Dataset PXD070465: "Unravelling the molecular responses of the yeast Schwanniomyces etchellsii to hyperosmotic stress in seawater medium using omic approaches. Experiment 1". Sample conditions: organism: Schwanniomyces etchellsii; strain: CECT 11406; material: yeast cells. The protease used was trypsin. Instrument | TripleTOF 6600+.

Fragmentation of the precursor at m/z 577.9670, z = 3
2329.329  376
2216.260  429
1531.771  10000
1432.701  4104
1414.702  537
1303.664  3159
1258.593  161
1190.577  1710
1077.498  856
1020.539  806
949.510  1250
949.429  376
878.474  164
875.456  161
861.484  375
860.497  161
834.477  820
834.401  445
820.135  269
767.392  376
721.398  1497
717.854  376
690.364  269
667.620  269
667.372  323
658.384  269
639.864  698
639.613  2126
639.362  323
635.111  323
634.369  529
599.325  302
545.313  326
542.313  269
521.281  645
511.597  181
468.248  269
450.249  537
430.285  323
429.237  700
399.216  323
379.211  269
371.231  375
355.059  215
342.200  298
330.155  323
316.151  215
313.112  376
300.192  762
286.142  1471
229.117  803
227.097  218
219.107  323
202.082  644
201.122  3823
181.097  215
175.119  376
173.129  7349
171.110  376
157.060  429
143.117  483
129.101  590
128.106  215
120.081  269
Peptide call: SIVELLQDSSDDVRR
Posterior probability: 99%
Modified residues: none
Formula: C71H122N22O28
Calculated mass: 1730.8799 Da
Error: -0.4 ppm
Matched intensity: 63%
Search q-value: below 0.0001
Neutral mass: 1730.879 Da
Annotation:
y13: 1531.77
a2: 173.13
y12: 1432.70
b2: 201.12
y11: 1303.66
y10: 1190.58
y9: 1077.50
internal-VE: 229.12
b3: 300.19
b4: 429.24
y12-H2O: 1414.70
y7: 834.40
y1: 175.12
y8: 949.43
y4: 545.31
y3: 430.29
internal-IVE: 342.20
b5: 542.31